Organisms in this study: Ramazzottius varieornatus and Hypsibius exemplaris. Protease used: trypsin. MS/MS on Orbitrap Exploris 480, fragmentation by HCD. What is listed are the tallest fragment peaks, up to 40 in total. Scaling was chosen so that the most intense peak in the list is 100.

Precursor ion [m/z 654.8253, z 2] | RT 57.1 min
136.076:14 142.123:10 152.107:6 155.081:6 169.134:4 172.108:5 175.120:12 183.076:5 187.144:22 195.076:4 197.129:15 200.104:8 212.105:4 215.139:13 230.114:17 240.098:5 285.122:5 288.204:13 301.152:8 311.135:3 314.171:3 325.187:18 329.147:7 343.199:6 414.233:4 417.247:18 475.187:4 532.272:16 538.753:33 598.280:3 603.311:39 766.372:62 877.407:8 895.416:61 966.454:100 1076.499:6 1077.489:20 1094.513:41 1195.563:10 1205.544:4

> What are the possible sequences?
LTQAEYADELR
Match probability: 99%

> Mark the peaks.
966.454 y8
766.372 y6
895.416 y7
1094.513 y9
603.311 y5
538.753 y9-H2O(2+)
187.144 a2
1077.489 y9-NH3
325.187 b3-H2O
417.247 y3
230.114 int TQ
532.272 y4
197.129 b2-H2O
136.076 immonium Y
288.204 y2
215.139 b2
175.120 y1
1195.563 y10
200.104 int QA
877.407 y7-H2O
301.152 int TQA
329.147 int QAE
1076.499 y9-H2O
343.199 b3
172.108 int QA-CO
212.105 int TQ-H2O
414.233 b4
311.135 int QAE-H2O
598.280 y10(2+)

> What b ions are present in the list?
b2, b3 and b4.

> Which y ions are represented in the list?
y1, y2, y3, y4, y5, y6, y7, y8, y9 and y10.

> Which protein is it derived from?
LEM domain-containing protein (RvY_10517-1, A0A1D1VFF4, Ramazzottius varieornatus), residues 166 to 176.